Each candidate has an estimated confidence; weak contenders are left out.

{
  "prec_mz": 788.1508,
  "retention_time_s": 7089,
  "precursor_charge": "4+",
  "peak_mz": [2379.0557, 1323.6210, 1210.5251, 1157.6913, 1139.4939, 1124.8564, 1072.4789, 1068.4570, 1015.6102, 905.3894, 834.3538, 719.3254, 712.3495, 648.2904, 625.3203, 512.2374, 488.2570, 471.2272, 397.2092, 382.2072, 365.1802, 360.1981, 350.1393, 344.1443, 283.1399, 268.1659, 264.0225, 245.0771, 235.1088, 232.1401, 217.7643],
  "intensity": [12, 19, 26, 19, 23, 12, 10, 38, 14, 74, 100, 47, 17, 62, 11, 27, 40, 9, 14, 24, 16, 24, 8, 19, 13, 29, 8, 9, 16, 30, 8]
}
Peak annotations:
  232.1401 y2
  360.1981 y3
  488.2570 y4
  648.2904 y5
  719.3254 y6
  834.3538 y7
  905.3894 y8
  1068.4570 y9
  1139.4939 y10
  1210.5251 y11
  1323.6210 y12
  382.2072 b4
  471.2272 y4-NH3
  365.1802 b4-NH3
  235.1088 int AY
  245.0771 int ED
  268.1659 int PAV
  283.1399 int NPA
  344.1443 int VED
  397.2092 int PAVE
  512.2374 int PAVED
  625.3203 int PAVEDL
Ranking:
- VNPAVEDLSPAQQHKLVLAAYADAC[Carbamidomethyl]QQGR 0.90
Modified residues: carbamidomethylation on C25 | Calculated monoisotopic mass: 3148.5724 Da | Matched intensity: 86% | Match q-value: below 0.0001

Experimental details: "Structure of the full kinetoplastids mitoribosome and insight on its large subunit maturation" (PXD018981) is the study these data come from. The study's record names Leishmania tarentolae and Trypanosoma cruzi cruzi. Enzyme used for proteolysis: trypsin. Mass spectrometer used: Q Exactive.